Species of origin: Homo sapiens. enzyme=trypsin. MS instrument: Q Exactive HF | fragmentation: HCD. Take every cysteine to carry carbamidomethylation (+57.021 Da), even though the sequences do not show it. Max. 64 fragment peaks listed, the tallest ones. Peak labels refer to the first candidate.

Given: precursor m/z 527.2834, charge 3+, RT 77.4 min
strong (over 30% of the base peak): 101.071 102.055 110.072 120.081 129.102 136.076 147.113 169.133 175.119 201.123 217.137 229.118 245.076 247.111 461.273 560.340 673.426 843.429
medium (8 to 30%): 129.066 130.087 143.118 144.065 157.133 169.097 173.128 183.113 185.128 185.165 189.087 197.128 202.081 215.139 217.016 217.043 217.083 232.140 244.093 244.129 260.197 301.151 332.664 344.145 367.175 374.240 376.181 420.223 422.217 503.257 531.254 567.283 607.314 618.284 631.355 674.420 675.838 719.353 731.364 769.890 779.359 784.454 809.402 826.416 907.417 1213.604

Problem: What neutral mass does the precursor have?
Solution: A neutral mass of 1578.828 Da follows from (m/z − 1.00728) × 3.

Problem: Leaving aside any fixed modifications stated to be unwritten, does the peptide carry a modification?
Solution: Negative.

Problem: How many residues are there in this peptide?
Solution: 13 residues.

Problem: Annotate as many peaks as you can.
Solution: 101.071 [imm Q], 102.055 [imm E], 129.102 [y1-H2O], 130.087 [y1-NH3], 136.076 [imm Y], 147.113 [y1], 260.197 [y2], 301.151 [int VSN], 374.240 [y3], 420.223 [b3], 461.273 [y4], 531.254 [b4-H2O], 560.340 [y5], 673.426 [y6], 779.359 [b6], 784.454 [y7-NH3], 907.417 [b7]

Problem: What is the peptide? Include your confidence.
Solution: YKQETEQLVSNLK, probability 99%

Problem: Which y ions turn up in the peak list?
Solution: y1, y2, y3, y4, y5 and y6.

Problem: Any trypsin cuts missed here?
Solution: Missed after K2; count 1.